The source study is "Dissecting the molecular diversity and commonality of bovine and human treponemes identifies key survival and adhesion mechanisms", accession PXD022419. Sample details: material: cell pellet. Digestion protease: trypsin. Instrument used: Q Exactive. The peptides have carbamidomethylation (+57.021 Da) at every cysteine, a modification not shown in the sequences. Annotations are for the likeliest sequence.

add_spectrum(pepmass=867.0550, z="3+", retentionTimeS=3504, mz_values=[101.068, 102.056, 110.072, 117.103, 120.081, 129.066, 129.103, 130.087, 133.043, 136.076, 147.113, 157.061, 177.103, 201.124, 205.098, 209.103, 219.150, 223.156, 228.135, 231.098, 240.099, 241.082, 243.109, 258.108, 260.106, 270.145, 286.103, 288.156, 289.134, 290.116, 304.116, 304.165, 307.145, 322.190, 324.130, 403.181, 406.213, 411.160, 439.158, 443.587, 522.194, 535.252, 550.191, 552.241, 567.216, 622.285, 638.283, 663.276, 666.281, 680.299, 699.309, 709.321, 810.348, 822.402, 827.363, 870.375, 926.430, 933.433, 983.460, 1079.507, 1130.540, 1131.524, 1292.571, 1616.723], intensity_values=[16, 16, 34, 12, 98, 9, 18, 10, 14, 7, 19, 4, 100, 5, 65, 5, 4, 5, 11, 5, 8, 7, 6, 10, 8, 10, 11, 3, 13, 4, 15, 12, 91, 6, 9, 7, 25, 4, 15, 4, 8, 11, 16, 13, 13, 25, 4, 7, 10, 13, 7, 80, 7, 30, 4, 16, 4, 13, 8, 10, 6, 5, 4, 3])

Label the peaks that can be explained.
y1 +K (147.113) | y2 +C (307.145) | y3 +V (406.213) | y4 +E (535.252) | y5 +S (622.285) | y6 +S (709.321) | y7 +I (822.402) | y9 +EQ (1079.507) | b2 +GF (205.098) | b3 +V (304.165) | b8 (870.375) | b9 +I (983.460) | b10 +F (1130.540) | y1-H2O (129.103) | y1-NH3 (130.087) | y2-H2O (289.134) | y2-NH3 (290.116) | y8-NH3 (933.433) | y11-NH3 (1292.571) | a2 (177.103) | int IS (201.124) | int AH (209.103) | int VQ (228.135) | int TE (231.098) | int EQ-H2O (240.099) | int EQ (258.108) | int VC (260.106) | int ISS-H2O (270.145) | int SSE-H2O (286.103) | int ISS (288.156) | int SSE (304.116) | int AHI (322.190) | int DAH (324.130) | int SSEV (403.181) | int DDAH (439.158) | immonium E (102.056) | immonium H (110.072) | immonium F (120.081) | immonium C(cam) (133.043)

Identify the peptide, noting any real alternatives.
1) GFVQDDAHIFCTEEQISSEVCK, probability 0.99

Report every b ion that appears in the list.
b2, b3, b8, b9 and b10.

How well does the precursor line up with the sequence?
The error is +2.5 ppm relative to the theoretical m/z of 867.0528.

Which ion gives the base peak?
m/z 177.103 represents a2, namely the first 2 residues (GF), charge 1+, minus CO.